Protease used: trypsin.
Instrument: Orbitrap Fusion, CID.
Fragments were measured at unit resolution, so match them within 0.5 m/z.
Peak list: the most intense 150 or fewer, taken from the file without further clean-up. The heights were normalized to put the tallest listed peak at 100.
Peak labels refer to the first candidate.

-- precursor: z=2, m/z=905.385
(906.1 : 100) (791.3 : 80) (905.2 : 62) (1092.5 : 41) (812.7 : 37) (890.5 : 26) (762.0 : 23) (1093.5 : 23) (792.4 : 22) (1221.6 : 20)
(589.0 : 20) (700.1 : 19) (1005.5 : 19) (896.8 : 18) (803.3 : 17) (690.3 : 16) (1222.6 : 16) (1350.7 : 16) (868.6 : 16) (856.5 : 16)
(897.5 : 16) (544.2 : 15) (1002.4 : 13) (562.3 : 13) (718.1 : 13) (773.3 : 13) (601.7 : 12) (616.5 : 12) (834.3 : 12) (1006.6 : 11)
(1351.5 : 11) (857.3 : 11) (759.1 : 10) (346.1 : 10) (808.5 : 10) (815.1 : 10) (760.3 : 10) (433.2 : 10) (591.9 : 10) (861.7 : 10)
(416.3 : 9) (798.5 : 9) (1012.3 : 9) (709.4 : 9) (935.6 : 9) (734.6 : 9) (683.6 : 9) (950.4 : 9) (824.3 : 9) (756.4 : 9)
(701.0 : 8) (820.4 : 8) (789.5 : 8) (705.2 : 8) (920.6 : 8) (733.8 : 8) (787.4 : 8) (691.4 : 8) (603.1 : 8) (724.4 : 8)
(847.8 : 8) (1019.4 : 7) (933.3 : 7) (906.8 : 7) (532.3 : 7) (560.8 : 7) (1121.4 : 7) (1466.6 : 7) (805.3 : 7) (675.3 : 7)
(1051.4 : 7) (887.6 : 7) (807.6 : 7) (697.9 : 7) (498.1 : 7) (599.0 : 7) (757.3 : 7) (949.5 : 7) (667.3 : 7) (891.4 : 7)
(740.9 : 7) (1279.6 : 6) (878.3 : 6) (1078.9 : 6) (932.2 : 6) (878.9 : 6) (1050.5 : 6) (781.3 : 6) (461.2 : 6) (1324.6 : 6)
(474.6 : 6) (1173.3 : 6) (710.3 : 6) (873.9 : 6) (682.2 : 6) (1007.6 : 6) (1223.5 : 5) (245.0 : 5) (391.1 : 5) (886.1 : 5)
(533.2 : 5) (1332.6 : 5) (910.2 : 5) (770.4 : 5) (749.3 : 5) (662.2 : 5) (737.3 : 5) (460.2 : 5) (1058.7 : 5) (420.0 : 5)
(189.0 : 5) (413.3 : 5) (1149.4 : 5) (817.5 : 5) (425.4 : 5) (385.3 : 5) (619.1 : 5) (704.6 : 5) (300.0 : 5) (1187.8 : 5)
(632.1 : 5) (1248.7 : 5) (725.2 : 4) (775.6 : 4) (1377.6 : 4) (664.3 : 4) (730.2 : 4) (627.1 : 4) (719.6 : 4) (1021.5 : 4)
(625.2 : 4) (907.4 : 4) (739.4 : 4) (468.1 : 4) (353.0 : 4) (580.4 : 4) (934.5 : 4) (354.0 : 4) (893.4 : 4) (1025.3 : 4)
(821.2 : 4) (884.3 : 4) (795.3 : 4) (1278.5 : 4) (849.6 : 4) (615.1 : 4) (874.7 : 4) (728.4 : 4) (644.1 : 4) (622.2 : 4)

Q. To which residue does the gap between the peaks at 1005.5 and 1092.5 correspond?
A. The step is 87.0; serine (S) has residue mass 87.0 and matches it.

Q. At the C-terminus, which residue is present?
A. That is arginine (R).

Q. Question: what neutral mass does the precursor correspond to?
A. 1808.755 Da; that is (m/z − 1.00728) times 2.

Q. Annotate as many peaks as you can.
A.
  791.3 y6
  1092.5 y9
  812.7 y14 2+
  890.5 y7
  1093.5 y9 isotope
  792.4 y6 isotope
  1221.6 y10
  1005.5 y8
  690.3 y5
  1222.6 y10 isotope
  1350.7 y11
  544.2 y4-H2O
  562.3 y4
  1006.6 y8 isotope
  433.2 y3
  787.4 b8-H2O
  691.4 y5 isotope
  1019.4 b10
  805.3 b8
  891.4 y7 isotope
  1332.6 y11-H2O
  460.2 b5
  1248.7 b12
  1377.6 b13

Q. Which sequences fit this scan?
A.
1) SVGTDEESDVTQEEER | 99%

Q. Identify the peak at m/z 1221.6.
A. The signal at m/z 1221.6 corresponds to y10, namely the last 10 residues (ESDVTQEEER), charge 1+.

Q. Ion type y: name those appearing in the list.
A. y3, y4, y5, y6, y7, y8, y9, y10, y11 and y14.